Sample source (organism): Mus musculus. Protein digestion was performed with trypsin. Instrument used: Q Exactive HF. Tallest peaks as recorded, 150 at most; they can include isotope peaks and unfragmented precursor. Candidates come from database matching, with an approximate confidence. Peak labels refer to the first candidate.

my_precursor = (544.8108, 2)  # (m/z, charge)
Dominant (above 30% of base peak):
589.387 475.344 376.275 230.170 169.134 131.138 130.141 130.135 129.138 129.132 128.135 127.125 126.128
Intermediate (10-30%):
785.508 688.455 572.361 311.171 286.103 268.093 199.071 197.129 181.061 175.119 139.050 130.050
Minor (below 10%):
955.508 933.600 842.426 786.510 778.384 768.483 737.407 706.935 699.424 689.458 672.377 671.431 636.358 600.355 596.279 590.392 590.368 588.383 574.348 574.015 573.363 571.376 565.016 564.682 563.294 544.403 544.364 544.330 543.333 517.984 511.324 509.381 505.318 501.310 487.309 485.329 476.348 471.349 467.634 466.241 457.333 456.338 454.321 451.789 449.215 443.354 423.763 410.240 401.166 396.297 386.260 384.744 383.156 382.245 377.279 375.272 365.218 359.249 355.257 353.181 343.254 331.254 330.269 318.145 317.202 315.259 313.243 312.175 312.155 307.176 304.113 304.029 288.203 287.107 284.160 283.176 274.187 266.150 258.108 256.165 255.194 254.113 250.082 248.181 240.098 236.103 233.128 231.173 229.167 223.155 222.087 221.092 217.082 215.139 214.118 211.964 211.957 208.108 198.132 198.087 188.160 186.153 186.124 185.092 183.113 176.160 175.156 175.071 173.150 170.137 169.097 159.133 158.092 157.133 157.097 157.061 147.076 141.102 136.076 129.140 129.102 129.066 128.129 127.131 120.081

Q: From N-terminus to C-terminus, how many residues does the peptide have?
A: Length: 8 residues.

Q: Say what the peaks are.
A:
126.128  tag reporter
127.125  tag reporter
127.131  tag reporter
128.129  tag reporter
128.135  tag reporter
129.132  tag reporter
129.138  tag reporter
129.140  tag reporter
130.135  tag reporter
130.141  tag reporter
131.138  tag reporter
199.071  b2-H2O
217.082  b2
230.170  intact tag
231.173  intact tag isotope
266.150  internal SPV-H2O
284.160  internal SPV
286.103  b3-H2O
287.107  b3-H2O isotope
304.113  b3
311.171  internal PVN
312.175  internal PVN isotope
359.249  y1-NH3
376.275  y1
377.279  y1 isotope
383.156  b4-H2O
384.744  y5-NH3++
401.166  b4
410.240  internal PVNV
457.333  y2-H2O
475.344  y2
476.348  y2 isotope
571.376  y3-H2O
572.361  y3-NH3
573.363  y3-NH3 isotope
589.387  y3
590.392  y3 isotope
671.431  y4-NH3
688.455  y4
689.458  y4 isotope
768.483  y5-NH3
785.508  y5
786.510  y5 isotope

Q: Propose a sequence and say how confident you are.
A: [+42.0106]-SSSPVNVK[+229.1629] (0.99)

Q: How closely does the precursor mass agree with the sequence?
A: The calculated m/z is 544.8111, so the error is -0.5 ppm.

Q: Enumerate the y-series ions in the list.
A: y1, y2, y3, y4 and y5.

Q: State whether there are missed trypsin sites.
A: Count: 0.